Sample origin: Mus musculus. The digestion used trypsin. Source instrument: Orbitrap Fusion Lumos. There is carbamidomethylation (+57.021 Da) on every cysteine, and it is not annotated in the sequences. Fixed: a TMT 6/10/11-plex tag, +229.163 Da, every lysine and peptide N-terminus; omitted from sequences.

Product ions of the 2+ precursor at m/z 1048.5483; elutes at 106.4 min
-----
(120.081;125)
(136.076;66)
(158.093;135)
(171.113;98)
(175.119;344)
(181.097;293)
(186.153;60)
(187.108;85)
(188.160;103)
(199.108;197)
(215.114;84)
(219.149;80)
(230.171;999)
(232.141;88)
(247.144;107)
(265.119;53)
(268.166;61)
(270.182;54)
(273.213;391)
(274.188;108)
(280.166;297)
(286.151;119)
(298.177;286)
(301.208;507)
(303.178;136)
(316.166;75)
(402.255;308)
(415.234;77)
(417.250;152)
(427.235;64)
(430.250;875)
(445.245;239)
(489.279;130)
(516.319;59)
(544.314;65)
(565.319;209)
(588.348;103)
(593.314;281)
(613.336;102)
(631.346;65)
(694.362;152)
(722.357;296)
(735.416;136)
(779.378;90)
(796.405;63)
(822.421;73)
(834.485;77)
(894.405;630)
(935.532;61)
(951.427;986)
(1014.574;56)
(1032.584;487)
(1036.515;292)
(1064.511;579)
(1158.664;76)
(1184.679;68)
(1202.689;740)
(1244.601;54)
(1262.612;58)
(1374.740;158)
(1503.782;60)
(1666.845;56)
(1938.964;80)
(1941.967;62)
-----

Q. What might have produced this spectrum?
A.
1. AEYEGDGIPTVFVSVAGR	confident, 99%

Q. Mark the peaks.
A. {"120.081": "immonium F", "136.076": "immonium Y", "158.093": "y(1)-NH3", "171.113": "internal GI", "175.119": "y(1)", "181.097": "internal PT-H2O", "187.108": "internal VS", "199.108": "internal PT", "215.114": "y(2)-NH3", "219.149": "internal VF-CO", "230.171": "whole tag", "232.141": "y(2)", "247.144": "internal VF", "268.166": "internal GIP", "273.213": "a(1)", "280.166": "internal PTV-H2O", "286.151": "y(3)-NH3", "298.177": "internal PTV", "301.208": "b(1)", "303.178": "y(3)", "402.255": "a(2)", "430.250": "b(2)", "445.245": "internal PTVF", "489.279": "y(5)", "544.314": "internal PTVFV", "565.319": "a(3)", "588.348": "y(6)", "593.314": "b(3)", "631.346": "internal PTVFVS", "694.362": "a(4)", "722.357": "b(4)", "735.416": "y(7)", "779.378": "b(5)", "834.485": "y(8)", "894.405": "b(6)", "935.532": "y(9)", "951.427": "b(7)", "1014.574": "y(10)-H2O", "1032.584": "y(10)", "1036.515": "a(8)", "1064.511": "b(8)", "1184.679": "y(12)-H2O", "1202.689": "y(12)", "1244.601": "b(10)-H2O", "1262.612": "b(10)", "1374.740": "y(14)", "1503.782": "y(15)", "1666.845": "y(16)"}

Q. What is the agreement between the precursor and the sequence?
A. Theory gives m/z 1048.5467; the error is then +1.5 ppm.

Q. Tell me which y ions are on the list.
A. y1, y2, y3, y5, y6, y7, y8, y9, y10, y12, y14, y15 and y16.

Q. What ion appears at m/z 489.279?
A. m/z 489.279 represents y(5), namely the last 5 residues (SVAGR), charge 1+.